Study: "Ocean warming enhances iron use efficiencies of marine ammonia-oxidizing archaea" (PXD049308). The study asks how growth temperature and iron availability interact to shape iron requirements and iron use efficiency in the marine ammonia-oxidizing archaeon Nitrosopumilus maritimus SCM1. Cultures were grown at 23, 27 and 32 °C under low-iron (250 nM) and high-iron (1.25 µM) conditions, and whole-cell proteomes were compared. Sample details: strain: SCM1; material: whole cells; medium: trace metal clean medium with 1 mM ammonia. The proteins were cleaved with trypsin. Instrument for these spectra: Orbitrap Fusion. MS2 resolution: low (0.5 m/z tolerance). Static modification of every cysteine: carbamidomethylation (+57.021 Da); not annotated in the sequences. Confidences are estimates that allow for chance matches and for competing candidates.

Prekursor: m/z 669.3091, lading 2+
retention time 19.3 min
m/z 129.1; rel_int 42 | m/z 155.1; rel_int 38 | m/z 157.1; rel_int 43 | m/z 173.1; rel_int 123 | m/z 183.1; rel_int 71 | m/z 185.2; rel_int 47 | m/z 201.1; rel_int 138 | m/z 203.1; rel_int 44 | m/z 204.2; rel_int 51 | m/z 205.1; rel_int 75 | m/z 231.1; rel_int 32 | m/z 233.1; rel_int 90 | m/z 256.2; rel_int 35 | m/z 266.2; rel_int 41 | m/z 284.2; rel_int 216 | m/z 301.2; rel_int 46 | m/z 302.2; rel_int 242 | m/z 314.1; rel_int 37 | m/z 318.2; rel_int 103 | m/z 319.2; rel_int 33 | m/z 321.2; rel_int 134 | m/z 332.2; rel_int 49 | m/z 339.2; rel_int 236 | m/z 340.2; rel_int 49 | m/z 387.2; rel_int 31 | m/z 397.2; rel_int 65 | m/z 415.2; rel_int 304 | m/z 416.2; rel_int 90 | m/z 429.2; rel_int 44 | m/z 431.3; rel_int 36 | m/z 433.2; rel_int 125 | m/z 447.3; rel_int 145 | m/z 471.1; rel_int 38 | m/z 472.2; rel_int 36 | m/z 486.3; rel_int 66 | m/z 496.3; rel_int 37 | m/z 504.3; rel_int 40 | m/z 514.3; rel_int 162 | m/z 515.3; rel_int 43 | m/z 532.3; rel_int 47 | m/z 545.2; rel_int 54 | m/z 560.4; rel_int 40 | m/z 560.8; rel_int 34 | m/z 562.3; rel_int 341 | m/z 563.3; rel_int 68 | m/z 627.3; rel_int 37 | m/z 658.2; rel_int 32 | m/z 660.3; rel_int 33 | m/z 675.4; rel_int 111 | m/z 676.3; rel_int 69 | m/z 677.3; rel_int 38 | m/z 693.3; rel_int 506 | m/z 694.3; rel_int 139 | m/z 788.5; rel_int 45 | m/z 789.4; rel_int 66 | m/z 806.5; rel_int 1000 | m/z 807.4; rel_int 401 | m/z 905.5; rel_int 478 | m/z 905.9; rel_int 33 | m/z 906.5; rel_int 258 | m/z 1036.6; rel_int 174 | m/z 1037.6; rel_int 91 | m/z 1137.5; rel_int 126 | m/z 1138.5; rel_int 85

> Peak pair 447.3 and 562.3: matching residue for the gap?
Here the gap is 115.0, a match for aspartate (D) with its residue mass of 115.0.

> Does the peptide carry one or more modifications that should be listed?
No reportable modification.

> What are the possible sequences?
  EATMVLMDENGK, firm, 99%

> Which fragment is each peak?
| m/z | ion |
|---|---|
| 129.1 | y1-H2O |
| 173.1 | a2 |
| 183.1 | b2-H2O |
| 201.1 | b2 |
| 204.2 | y2 |
| 284.2 | b3-H2O |
| 301.2 | y3-NH3 |
| 302.2 | b3 |
| 318.2 | y3 |
| 415.2 | b4-H2O |
| 416.2 | b4-H2O isotope |
| 429.2 | y4-H2O |
| 433.2 | b4 |
| 447.3 | y4 |
| 504.3 | a5 |
| 514.3 | b5-H2O |
| 515.3 | b5-H2O isotope |
| 532.3 | b5 |
| 545.2 | y5-NH3 |
| 562.3 | y5 |
| 563.3 | y5 isotope |
| 627.3 | b6-H2O |
| 660.3 | prec-H2O++ |
| 675.4 | y6-H2O |
| 693.3 | y6 |
| 694.3 | y6 isotope |
| 788.5 | y7-H2O |
| 789.4 | y7-NH3 |
| 806.5 | y7 |
| 807.4 | y7 isotope |
| 905.5 | y8 |
| 1036.6 | y9 |
| 1037.6 | y9 isotope |
| 1137.5 | y10 |
| 1138.5 | y10 isotope |

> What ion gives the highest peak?
The annotation at m/z 806.5 is y7, which stands for the last 7 residues (LMDENGK), charge 1+.

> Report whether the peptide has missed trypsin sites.
None were missed.